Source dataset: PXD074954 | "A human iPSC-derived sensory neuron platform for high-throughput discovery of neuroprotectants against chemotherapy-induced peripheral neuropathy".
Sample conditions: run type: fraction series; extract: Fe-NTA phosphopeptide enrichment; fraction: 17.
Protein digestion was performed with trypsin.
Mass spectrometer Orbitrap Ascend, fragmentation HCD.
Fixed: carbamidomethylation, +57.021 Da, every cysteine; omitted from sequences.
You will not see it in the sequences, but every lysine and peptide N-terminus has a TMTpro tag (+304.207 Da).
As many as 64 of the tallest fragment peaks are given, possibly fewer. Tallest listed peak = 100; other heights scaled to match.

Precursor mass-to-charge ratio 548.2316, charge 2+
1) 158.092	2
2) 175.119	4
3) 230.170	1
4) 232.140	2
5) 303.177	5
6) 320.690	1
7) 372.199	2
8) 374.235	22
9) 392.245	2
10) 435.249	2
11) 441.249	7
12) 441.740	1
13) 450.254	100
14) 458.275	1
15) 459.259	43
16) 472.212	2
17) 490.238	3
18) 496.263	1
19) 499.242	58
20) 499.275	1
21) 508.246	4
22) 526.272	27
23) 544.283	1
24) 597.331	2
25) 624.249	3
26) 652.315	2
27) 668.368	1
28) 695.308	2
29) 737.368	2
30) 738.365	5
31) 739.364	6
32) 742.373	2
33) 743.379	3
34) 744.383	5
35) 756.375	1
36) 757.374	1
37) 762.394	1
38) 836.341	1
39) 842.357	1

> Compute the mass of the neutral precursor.
1094.449 Da; that is (m/z − 1.00728) times 2.

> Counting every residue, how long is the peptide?
Residue count: 7.

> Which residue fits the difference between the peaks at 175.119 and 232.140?
For a gap of 57.021, the match is glycine (G), with residue mass 57.021.

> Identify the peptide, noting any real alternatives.
S(+79.97)PGS(+79.97)AGR
Confidence in the match: 0.99

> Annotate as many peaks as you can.
175.119: y(1)
232.140: y(2)
303.177: y(3)
624.249: y(6)
472.212: b(1)
158.092: y(1)-NH3
372.199: y(4)-H3PO4
526.272: y(6)-H3PO4
695.308: b(4)-H3PO4
499.242: prec-H3PO4^2

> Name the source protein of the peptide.
Mediator of RNA polymerase II transcription subunit 1 (MED1, Q15648), residues 1042 to 1048.

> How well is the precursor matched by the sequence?
Using the theoretical m/z of 548.2314, one obtains an error of +0.3 ppm.